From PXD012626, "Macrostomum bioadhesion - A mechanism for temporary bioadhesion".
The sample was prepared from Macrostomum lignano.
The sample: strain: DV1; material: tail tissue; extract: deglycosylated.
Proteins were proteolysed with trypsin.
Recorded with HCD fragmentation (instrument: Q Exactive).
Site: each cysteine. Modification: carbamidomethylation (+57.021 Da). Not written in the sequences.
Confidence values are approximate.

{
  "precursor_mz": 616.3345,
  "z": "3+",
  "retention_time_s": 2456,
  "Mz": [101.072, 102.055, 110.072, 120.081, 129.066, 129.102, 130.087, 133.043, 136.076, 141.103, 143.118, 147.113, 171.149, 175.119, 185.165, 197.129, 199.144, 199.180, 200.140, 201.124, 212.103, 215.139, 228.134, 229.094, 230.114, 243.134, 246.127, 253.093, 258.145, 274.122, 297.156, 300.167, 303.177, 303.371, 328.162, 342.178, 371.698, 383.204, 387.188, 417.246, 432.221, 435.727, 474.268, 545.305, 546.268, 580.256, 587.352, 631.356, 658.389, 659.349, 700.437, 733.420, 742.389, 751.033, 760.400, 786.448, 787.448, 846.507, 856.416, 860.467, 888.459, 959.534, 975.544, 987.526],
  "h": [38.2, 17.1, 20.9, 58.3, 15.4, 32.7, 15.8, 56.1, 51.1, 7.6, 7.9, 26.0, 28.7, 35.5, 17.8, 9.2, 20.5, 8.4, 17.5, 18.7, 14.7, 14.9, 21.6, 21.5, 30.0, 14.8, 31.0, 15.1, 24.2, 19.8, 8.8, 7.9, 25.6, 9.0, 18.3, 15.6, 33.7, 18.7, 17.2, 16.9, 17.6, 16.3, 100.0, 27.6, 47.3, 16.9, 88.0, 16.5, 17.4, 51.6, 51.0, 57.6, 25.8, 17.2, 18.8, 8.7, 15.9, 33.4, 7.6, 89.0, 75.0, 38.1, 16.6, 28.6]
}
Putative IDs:
1. RPEYITQVCLIGGNVK | 0.99
Calculated monoisotopic mass: 1845.9771 Da
Precursor error: +2.5 ppm
Bonds covered: 11 of 15
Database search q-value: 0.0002
Measured neutral mass: 1845.982 Da
Marked peaks: y1+ (147.113) | y4+ (417.246) | y5+ (474.268) | y6+ (587.352) | y7+ (700.437) | y8+ (860.467) | y9+ (959.534) | b3+ (383.204) | b4+ (546.268) | b5+ (659.349) | b6+ (760.400) | b7+ (888.459) | b8+ (987.526) | y1-H2O+ (129.102) | y1-NH3+ (130.087) | b6-H2O+ (742.389) | b6-H2O++ (371.698) | b7-H2O++ (435.727) | a5+ (631.356) | int. IT-H2O (197.129) | int. QV-CO (200.140) | int. TQ-H2O (212.103) | int. IT (215.139) | int. QV (228.134) | int. GGN (229.094) | int. TQ (230.114) | int. CL-CO (246.127) | int. CL (274.122) | int. GGNV (328.162) | int. IGGN (342.178) | imm(Q) (101.072) | imm(E) (102.055) | imm(C(cam)) (133.043) | imm(Y) (136.076)